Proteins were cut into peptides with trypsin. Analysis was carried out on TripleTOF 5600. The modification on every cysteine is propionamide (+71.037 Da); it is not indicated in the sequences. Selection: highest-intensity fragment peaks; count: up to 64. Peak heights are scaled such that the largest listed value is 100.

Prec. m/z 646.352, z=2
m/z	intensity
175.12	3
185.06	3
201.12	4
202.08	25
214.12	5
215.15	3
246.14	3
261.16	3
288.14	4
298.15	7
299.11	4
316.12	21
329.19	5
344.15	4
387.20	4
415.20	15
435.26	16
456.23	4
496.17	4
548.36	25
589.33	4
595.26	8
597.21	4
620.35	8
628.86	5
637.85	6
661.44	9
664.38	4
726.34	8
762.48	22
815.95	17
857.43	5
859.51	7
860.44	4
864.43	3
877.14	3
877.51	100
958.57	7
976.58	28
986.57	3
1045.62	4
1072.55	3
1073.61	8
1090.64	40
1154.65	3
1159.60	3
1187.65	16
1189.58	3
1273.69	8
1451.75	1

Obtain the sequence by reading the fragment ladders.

The precursor, m/z 646.352 with charge state 2+, has neutral mass 1290.689 Da.

y-ion series, C-terminus onward, starting at 19.018 (water plus a proton):
y1 175.12: +156.10 = R
y3 435.26: +260.14 = a gap consistent with F + L/I
y4 548.36: +113.10 = L/I
y5 661.44: +113.08 = L/I
y6 762.48: +101.04 = T
y7 877.51: +115.03 = D
y8 976.58: +99.07 = V
y9 1090.64: +114.06 = N
Taking the last y ion from MH+ leaves 201.06 = a gap consistent with N + S

Series: b; read from: N-terminus; start: a proton (1.007):
b2 202.08: +201.07 = a gap consistent with N + S
b3 316.12: +114.04 = N
b4 415.20: +99.08 = V
b? 857.43: +442.23 = residues left unassigned
Beyond the last b ion, up to the whole peptide (MH+, less water): 416.26 = residues left unassigned

These singly charged ions give only part of the sequence: <201.07>NVDTLL<260.14>R. L is written for L/I.

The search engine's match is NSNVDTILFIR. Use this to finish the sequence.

The gap of 201.07 is NS, calculated 201.075.
The gap of 260.14 is FI, calculated 260.152.
Whole peptide: calculated 1290.693 Da, measured 1290.689.

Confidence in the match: very strong, 99%
Peak annotations: 175.12: y1, 202.08: b2, 261.16: internal LF, 316.12: b3, 387.20: a4, 415.20: b4, 435.26: y3, 548.36: y4, 589.33: y10 2+, 637.85: parent-NH3 2+, 661.44: y5, 726.34: b7-H2O, 762.48: y6, 857.43: b8, 859.51: y7-H2O, 877.51: y7, 958.57: y8-H2O, 976.58: y8, 1073.61: y9-NH3, 1090.64: y9